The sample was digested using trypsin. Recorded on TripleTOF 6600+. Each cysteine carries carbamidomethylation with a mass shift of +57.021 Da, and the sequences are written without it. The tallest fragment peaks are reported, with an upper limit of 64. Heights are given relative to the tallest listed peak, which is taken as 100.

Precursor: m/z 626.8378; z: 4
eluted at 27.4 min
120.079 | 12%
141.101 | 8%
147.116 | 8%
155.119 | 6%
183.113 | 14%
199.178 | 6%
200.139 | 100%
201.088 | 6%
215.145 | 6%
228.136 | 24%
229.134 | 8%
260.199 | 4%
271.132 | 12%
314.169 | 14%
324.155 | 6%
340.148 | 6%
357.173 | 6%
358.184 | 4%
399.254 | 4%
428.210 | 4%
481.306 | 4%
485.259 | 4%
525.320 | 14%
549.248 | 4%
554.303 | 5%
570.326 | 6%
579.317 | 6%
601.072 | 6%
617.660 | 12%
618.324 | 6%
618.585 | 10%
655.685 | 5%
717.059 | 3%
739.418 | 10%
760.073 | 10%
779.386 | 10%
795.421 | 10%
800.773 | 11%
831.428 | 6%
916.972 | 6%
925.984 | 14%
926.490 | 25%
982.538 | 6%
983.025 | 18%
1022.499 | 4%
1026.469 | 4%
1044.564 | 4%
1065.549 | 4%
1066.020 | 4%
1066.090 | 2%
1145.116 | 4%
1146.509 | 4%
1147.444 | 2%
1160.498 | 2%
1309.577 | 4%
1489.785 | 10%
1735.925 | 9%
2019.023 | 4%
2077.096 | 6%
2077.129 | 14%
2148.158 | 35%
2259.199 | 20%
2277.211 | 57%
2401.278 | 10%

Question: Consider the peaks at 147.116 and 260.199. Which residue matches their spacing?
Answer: The two peaks differ by 113.083; this matches leucine or isoleucine (L/I), residue mass 113.084.

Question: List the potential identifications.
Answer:
* NLEALIDFVKENGGHKVDGHALK | 99%

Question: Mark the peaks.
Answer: 200.14 [a2], 2277.21 [y21], 2148.16 [y20], 926.49 [y17 2+ iso1], 228.14 [b2], 2259.20 [y21-H2O], 525.32 [y5], 925.98 [y17 2+], 2077.13 [y19], 120.08 [Imm-F], 617.66 [y17 3+], 739.42 [y7], 1489.79 [y14], 1735.93 [y16], 147.12 [y1], 916.97 [y17-H2O 2+], 201.09 [int. EA], 340.15 [b3-NH3], 357.17 [b3], 579.32 [y16 3+], 982.54 [y18 2+], 260.20 [y2], 428.21 [b4], 1044.56 [y10-NH3], 2019.02 [b19-H2O], 1066.09 [y20-NH3 2+]

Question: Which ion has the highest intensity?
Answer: m/z: 200.139 | Ion: a2 | Description: the first 2 residues (NL), charge 1+, minus CO

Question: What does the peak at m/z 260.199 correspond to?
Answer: The signal at m/z 260.199 is annotated y2: the last 2 residues (LK), charge 1+.